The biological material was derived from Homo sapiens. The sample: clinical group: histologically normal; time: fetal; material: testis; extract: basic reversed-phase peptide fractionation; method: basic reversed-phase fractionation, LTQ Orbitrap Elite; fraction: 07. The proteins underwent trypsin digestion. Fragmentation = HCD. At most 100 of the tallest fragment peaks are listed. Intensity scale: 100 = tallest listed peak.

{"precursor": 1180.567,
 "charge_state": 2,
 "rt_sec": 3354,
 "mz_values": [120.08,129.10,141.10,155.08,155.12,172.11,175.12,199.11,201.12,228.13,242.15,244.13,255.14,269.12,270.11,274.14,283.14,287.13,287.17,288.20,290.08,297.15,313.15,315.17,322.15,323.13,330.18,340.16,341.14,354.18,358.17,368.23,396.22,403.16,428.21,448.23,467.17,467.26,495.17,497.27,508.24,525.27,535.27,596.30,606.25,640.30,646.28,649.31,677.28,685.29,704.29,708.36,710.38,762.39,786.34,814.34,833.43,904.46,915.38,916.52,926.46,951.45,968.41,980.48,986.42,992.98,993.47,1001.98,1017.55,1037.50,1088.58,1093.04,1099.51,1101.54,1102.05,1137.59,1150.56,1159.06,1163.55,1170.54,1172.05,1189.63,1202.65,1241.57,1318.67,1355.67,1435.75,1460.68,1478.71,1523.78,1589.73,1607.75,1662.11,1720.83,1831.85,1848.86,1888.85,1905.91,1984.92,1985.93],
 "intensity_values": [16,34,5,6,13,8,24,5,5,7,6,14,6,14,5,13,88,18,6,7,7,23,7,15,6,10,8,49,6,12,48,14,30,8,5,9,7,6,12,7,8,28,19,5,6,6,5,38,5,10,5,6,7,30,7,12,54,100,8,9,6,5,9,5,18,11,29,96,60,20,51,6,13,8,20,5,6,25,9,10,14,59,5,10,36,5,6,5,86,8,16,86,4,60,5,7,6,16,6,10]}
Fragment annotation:
| m/z | ion |
|---|---|
| 175.12 | y1 |
| 288.20 | y2 |
| 448.23 | y3 |
| 535.27 | y4 |
| 649.31 | y5 |
| 762.39 | y6 |
| 833.43 | y7 |
| 904.46 | y8 |
| 1017.55 | y9 |
| 1088.58 | y10 |
| 1189.63 | y11 |
| 1318.67 | y12 |
| 1478.71 | y13 |
| 1607.75 | y14 |
| 1720.83 | y15 |
| 1905.91 | y17 |
| 1001.98 | y18^2 |
| 1037.50 | y19^2 |
| 1101.54 | y20^2 |
| 287.13 | b2 |
| 358.17 | b3 |
| 640.30 | b6 |
| 1589.73 | y14-H2O |
| 1831.85 | y16-NH3 |
| 1985.93 | y18-NH3 |
| 992.98 | y18-H2O^2 |
| 993.47 | y18-NH3^2 |
| 1093.04 | y20-NH3^2 |
| 269.12 | b2-H2O |
| 270.11 | b2-NH3 |
| 340.16 | b3-H2O |
| 341.14 | b3-NH3 |
| 330.18 | a3 |
| 1172.05 | parent-NH3^2 |
| 155.08 | internal-PG |
| 228.13 | internal-LN |
| 242.15 | internal-QL |
| 283.14 | internal-PGQ |
| 290.08 | internal-EC(+57.02) |
| 297.15 | internal-LNS-H2O |
| 315.17 | internal-LNS |
| 354.18 | internal-APGQ |
| 396.22 | internal-PGQL |
| 403.16 | internal-LEC(+57.02) |
| 428.21 | internal-GQLE |
| 525.27 | internal-PGQLE |
| 685.29 | internal-PGQLEC(+57.02) |
| 1102.05 | y20^2 iso1 |
Ranked matches:
1) (+43.01)-DKAPGQLEC(+57.02)ETAIAALNSC(+57.02)LR - 99%
Explained intensity: 75%
Backbone bonds with an ion: 19 of 20
Protein: Talin-1 (TLN1, Q9Y490)
Position in protein: 1653-1673
Residues whose order the peaks leave open: G5-Q6